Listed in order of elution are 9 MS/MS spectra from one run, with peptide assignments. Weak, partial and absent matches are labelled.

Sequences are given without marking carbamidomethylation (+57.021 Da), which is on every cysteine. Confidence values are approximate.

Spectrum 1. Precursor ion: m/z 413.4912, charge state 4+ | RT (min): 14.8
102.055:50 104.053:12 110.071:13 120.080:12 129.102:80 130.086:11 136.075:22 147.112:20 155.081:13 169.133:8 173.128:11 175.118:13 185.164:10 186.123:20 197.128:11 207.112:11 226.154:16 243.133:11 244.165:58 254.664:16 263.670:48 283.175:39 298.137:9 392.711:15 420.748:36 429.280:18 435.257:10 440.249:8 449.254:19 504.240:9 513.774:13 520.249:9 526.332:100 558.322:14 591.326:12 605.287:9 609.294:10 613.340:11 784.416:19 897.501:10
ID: unidentified

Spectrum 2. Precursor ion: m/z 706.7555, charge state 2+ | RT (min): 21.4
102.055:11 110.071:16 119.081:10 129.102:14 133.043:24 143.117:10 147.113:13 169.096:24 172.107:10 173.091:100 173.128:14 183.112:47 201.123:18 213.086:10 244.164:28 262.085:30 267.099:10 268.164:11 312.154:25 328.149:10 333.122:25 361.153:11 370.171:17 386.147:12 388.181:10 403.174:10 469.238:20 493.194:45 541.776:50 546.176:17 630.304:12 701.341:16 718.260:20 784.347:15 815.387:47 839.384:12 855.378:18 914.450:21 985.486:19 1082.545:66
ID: unknown

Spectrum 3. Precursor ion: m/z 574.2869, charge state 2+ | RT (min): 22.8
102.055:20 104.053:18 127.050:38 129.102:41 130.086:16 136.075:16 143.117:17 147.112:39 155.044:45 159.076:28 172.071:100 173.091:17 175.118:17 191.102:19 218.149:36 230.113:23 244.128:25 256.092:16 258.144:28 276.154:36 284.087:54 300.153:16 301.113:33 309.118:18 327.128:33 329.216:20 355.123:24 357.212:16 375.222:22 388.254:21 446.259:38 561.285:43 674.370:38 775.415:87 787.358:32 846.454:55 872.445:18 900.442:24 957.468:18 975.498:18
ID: no peptide assigned

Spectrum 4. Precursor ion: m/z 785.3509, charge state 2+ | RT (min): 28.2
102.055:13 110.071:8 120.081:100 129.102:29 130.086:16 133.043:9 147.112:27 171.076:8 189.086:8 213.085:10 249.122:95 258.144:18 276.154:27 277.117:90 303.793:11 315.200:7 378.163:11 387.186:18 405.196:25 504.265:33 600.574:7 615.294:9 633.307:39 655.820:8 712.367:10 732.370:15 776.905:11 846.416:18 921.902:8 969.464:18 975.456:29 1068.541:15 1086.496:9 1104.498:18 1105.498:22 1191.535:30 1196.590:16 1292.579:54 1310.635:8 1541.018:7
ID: no confident match

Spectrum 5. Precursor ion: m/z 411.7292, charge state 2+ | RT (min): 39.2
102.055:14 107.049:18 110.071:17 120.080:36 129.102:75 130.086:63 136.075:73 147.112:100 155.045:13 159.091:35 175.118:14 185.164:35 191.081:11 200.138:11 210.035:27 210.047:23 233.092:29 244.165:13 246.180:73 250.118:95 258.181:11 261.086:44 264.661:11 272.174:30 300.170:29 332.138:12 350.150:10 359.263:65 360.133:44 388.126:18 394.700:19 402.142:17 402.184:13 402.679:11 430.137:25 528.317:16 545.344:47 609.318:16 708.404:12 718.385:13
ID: not identified

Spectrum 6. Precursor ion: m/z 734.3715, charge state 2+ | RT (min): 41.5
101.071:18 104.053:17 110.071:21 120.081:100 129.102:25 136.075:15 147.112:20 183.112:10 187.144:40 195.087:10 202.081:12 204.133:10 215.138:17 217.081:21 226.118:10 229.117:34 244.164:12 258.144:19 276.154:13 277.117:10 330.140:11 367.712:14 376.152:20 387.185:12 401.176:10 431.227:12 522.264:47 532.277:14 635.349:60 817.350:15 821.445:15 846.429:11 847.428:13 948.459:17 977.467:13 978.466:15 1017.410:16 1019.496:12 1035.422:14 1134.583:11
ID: no confident match

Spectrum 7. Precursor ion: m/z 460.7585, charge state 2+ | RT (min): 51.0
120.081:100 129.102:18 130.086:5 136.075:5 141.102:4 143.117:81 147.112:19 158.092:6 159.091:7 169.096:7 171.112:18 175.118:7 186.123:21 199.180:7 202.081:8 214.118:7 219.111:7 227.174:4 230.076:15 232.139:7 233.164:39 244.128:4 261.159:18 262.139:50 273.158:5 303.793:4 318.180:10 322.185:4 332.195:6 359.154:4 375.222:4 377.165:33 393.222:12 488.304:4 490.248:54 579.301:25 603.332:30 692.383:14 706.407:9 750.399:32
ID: GLFIIDDK, 0.85
Peak identities:
ion	m/z
y1	147.11
y2	262.14
y3	377.17
y4	490.25
y5	603.33
y6	750.40
b2	171.11
b3	318.18
y1-H2O	129.10
y1-NH3	130.09
y2-H2O	244.13
y3-H2O	359.15
a2	143.12
internal-II-CO	199.18
internal-II	227.17
internal-LF-CO	233.16
internal-LF	261.16
immonium F	120.08

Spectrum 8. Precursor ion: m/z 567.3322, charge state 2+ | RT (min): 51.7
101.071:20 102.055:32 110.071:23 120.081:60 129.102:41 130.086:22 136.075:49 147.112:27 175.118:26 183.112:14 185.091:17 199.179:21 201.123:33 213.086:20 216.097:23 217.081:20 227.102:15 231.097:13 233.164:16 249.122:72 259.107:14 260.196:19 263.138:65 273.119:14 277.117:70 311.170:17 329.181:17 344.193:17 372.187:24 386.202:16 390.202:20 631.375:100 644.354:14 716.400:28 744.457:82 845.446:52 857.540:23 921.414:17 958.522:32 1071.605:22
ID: unassigned

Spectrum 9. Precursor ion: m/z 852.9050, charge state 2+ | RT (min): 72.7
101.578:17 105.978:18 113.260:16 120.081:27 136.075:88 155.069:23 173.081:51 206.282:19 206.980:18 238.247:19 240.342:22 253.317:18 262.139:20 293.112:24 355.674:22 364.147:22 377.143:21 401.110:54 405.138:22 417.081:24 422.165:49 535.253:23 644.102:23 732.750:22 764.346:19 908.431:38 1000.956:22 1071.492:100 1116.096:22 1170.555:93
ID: SGYNIVYAELADFDK, 0.85
Peak identities:
ion	m/z
y2	262.14
y8	908.43
y9	1071.49
y10	1170.56
b4	422.17
b5	535.25
b4-NH3	405.14
internal-YAE	364.15
immonium F	120.08
immonium Y	136.08

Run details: Sample source (organism): Actinia fragacea. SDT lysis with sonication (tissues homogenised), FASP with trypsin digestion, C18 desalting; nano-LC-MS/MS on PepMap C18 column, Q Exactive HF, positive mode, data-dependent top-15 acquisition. The sample: extract: SDT buffer protein extract, trypsin digest. Enzymatic digestion was performed using trypsin. The mass spectrometer was Q Exactive HF.